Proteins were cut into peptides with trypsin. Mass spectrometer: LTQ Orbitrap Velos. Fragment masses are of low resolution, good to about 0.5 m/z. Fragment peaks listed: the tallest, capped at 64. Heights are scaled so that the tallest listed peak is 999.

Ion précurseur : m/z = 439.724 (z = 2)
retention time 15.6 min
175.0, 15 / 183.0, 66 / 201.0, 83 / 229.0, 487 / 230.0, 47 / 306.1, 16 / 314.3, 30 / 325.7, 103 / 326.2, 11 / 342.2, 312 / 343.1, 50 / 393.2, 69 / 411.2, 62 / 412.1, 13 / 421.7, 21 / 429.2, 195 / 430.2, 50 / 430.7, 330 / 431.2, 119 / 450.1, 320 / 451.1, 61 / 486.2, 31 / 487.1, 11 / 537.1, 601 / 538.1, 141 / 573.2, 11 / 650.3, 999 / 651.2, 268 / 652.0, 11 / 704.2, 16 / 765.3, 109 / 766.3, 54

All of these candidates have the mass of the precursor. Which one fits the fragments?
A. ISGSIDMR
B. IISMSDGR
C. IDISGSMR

The peptide is IDISGSMR (C).

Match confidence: high
Interpreted peaks: y2+ = 306.1, y3+ = 393.2, y4+ = 450.1, y5+ = 537.1, y6+ = 650.3, y6++ = 325.7, y7+ = 765.3, b2+ = 229.0, b3+ = 342.2, b4+ = 429.2, b5+ = 486.2, b6+ = 573.2, b4-H2O+ = 411.2, a2+ = 201.0, parent-H2O++ = 430.7, b4-H2O+ isotope = 412.1, b4+ isotope = 430.2, y4+ isotope = 451.1, b5+ isotope = 487.1, y5+ isotope = 538.1, y6+ isotope = 651.2, y7+ isotope = 766.3